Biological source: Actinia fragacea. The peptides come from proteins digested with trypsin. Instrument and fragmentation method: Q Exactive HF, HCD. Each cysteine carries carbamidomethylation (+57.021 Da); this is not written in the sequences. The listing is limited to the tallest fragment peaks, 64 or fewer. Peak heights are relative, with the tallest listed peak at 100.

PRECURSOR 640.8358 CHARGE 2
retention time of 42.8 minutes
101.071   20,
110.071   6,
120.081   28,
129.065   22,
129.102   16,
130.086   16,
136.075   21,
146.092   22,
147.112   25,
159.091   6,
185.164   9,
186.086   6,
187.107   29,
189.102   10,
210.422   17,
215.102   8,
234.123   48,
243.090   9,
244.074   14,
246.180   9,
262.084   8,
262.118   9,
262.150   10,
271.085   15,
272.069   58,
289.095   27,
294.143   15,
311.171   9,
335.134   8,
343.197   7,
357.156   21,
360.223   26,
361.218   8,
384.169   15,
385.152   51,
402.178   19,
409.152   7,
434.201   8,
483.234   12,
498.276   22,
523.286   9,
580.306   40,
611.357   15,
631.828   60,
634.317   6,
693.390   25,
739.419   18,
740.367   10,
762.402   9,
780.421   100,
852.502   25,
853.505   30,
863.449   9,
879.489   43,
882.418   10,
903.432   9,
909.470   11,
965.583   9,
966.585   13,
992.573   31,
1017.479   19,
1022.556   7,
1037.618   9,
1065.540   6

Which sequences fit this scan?
1) QCLVSLGYNVK	99%

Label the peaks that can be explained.
* 147.112 = y1
* 246.180 = y2
* 360.223 = y3
* 523.286 = y4
* 580.306 = y5
* 693.390 = y6
* 780.421 = y7
* 879.489 = y8
* 992.573 = y9
* 289.095 = b2
* 402.178 = b3
* 129.102 = y1-H2O
* 130.086 = y1-NH3
* 343.197 = y3-NH3
* 271.085 = b2-H2O
* 272.069 = b2-NH3
* 384.169 = b3-H2O
* 385.152 = b3-NH3
* 483.234 = b4-H2O
* 740.367 = b7-H2O
* 903.432 = b8-H2O
* 1017.479 = b9-H2O
* 101.071 = a1
* 631.828 = prec-H2O^2
* 187.107 = int VS
* 335.134 = int GYN
* 434.201 = int GYNV
* 136.075 = immonium Y

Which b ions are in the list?
b2 and b3.

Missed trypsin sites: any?
No, none.

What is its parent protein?
Alpha-actinin-1-like (LOC116297027, A0A6P8HXB0, Actinia tenebrosa), residues 761 to 771.

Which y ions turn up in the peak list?
y1, y2, y3, y4, y5, y6, y7, y8 and y9.